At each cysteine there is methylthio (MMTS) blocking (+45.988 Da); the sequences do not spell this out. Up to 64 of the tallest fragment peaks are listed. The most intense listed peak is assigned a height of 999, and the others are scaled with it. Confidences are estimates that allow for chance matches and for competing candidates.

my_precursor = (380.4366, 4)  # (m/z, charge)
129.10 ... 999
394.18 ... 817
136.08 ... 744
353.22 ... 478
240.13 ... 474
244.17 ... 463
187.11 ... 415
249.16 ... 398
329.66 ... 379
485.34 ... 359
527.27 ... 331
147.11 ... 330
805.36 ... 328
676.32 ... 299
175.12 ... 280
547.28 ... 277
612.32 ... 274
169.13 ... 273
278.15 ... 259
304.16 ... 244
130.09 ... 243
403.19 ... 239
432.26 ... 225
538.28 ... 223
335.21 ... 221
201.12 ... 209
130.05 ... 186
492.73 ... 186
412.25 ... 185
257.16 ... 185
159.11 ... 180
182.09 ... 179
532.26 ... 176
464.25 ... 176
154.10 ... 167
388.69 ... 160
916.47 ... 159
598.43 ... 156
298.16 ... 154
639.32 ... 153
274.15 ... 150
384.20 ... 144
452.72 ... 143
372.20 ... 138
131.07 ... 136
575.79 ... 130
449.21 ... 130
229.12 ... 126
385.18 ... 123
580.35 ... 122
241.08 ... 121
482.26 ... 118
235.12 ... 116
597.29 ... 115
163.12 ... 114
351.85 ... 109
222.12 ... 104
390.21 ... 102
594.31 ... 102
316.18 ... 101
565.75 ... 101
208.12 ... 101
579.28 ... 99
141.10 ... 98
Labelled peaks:
mz,ion
175.12,y1
304.16,y2
432.26,y3
547.28,y4
274.15,y4 2+
676.32,y5
805.36,y6
403.19,y6 2+
452.72,y7 2+
208.12,y3-NH3 2+
329.66,y5-H2O 2+
394.18,y6-H2O 2+
565.75,y9-H2O 2+
240.13,b2-H2O
353.22,b3-H2O
482.26,b4-H2O
597.29,b5-H2O
Shortlist:
1. EKIEDVEEDKER (confident)
Modifications: none | Formula: C62H103N17O27 | Calculated mass: 1517.7209 Da | Error: -2.4 ppm | Measured neutral mass: 1517.717 Da | Order taken from the database: E1-D5

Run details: Taxonomy: Marchantia polymorpha. Enzyme: trypsin. The instrument was Orbitrap Exploris 480, and the fragmentation method was HCD.